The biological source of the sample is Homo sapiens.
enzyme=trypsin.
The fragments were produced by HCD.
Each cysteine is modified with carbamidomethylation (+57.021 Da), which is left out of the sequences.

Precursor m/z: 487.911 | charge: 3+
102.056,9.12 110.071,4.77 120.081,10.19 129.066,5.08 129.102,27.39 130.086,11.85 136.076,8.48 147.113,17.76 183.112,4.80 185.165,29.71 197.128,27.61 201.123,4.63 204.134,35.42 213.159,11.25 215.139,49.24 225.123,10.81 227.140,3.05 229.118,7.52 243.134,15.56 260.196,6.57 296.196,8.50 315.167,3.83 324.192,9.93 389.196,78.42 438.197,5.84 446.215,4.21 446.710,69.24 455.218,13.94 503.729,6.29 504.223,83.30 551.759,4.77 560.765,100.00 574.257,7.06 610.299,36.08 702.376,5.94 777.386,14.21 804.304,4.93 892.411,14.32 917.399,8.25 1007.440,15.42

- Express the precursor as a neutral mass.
  1460.711 Da = 3 × (m/z − 1.00728).

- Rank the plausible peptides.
  ELVLDN(deam)SRSNEGK
Estimated probability: 99%

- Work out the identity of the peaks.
  102.056	a1
129.102	y1-H2O
130.086	y1-NH3
147.113	y1
185.165	int(LV-CO)
201.123	int(LD-CO)
204.134	y2
213.159	int(LV)
215.139	a2
225.123	b2-H2O
229.118	int(LD)
243.134	b2
315.167	y3-H2O
324.192	b3-H2O
389.196	y7++
438.197	y8-NH3++
446.710	y8++
504.223	y9++
551.759	y10-H2O++
560.765	y10++
610.299	y11++
777.386	y7
892.411	y8
1007.440	y9

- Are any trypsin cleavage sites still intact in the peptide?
  1 found, after R8.